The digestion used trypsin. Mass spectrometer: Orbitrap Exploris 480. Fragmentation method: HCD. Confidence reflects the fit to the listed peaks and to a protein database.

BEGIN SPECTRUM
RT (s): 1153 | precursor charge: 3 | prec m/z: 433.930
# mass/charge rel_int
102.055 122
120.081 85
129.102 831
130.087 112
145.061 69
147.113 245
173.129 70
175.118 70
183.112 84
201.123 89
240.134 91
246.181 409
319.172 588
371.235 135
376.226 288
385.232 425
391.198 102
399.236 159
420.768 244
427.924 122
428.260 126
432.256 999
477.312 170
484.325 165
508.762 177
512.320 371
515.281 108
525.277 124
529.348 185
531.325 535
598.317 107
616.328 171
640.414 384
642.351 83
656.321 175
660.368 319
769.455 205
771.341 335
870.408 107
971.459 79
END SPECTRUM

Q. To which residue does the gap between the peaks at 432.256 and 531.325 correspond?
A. The interval measures 99.069 and matches valine (V), residue mass 99.068.

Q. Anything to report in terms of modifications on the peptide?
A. No modification to report.

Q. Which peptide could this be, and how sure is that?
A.
#1 LRELKEVLSGR	secure

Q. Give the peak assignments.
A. E immonium = 102.055, internal SG = 145.061, internal LS-CO = 173.129, y1 = 175.118, internal LS-H2O = 183.112, internal LS = 201.123, y3 = 319.172, b6-H2O^2 = 376.226, b6^2 = 385.232, b3 = 399.236, precursor-H2O^3 = 427.924, precursor-H2O^3 isotope = 428.260, y4 = 432.256, a4 = 484.325, b4 = 512.320, y5 = 531.325, b5 = 640.414, y6-H2O = 642.351, y6 = 660.368, b6 = 769.455

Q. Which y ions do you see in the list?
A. y1, y3, y4, y5 and y6.